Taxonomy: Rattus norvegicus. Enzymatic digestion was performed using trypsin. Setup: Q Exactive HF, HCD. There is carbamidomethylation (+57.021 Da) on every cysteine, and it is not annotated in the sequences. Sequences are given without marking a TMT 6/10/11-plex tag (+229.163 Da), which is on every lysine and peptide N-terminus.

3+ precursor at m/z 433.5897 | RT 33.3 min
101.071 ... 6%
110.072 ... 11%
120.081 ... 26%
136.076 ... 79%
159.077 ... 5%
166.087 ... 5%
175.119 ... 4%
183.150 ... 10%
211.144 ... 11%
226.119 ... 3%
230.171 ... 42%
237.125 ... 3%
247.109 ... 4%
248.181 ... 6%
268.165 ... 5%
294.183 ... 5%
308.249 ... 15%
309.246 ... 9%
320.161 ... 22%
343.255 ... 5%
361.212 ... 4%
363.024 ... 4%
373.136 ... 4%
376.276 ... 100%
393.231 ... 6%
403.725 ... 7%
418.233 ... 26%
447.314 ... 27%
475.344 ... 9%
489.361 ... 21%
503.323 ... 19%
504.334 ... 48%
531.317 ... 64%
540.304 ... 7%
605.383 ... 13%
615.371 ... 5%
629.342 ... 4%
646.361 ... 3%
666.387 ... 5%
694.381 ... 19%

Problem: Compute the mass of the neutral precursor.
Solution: Subtract 1.00728 from the m/z and multiply the result by 3: 1297.747 Da.

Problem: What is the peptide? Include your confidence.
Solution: MGIYTGAK (prob. 0.99)

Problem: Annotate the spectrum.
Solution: 136.076 [imm. Y], 159.077 [int(TG)], 230.171 [cleaved tag], 361.212 [b(1)], 376.276 [y(1)], 418.233 [b(2)], 447.314 [y(2)], 503.323 [a(3)], 504.334 [y(3)], 531.317 [b(3)], 605.383 [y(4)], 666.387 [a(4)], 694.381 [b(4)]

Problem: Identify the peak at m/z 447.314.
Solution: For m/z 447.314, the assignment is y(2): the last 2 residues (AK), charge 1+.

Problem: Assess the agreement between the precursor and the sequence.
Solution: The theoretical value, m/z 433.5896, yields a relative error of +0.2 ppm.

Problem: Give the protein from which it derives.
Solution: ATP-dependent 6-phosphofructokinase, platelet type (Pfkp, P47860), residues 49 to 56.

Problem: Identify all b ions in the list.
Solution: b1, b2, b3 and b4.